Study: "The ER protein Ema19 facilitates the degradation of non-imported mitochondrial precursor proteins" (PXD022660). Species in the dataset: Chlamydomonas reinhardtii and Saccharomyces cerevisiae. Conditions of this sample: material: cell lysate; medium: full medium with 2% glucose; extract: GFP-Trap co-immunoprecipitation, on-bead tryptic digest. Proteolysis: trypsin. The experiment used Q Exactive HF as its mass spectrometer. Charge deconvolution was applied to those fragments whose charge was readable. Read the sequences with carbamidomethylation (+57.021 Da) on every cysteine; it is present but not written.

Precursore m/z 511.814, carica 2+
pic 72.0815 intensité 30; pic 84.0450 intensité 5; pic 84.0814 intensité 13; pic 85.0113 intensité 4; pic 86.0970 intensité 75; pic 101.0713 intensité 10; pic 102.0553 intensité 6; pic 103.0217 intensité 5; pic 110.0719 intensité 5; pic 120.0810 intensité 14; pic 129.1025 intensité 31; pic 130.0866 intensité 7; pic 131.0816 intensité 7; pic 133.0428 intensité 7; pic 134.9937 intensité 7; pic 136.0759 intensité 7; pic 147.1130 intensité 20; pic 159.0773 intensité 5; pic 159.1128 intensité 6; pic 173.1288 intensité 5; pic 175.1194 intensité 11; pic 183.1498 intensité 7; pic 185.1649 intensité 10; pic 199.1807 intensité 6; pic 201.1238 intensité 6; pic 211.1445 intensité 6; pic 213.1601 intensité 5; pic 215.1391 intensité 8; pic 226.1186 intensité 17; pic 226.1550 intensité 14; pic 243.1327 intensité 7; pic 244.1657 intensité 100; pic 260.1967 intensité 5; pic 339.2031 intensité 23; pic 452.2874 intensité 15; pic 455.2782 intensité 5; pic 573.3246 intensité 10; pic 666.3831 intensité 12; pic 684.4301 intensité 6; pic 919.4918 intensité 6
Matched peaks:
mz,ion
147.1130,y1 +K
244.1657,y2 +P
684.4301,y6
455.2782,y8++ +PQ
211.1445,b2 +LP
339.2031,b3 +Q
452.2874,b4 +I
129.1025,y1-H2O
130.0866,y1-NH3
226.1550,y2-H2O
183.1498,a2
185.1649,int LV-CO
213.1601,int LV
226.1186,int PQ
666.3831,int PQILVD
72.0815,imm V
84.0450,imm Q-NH3
84.0814,imm K-NH3
86.0970,imm L/I
101.0713,imm Q
Peptide: LPQILVDPK (confidence 0.99)
Formula: C48H83N11O13 | Explained intensity: 75% | Bonds covered: 6 of 8 | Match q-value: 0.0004 | Source protein: Large ribosomal subunit protein mL61 (MRP49, P32388) | Location: 20-28 | Measured neutral mass: 1021.613 Da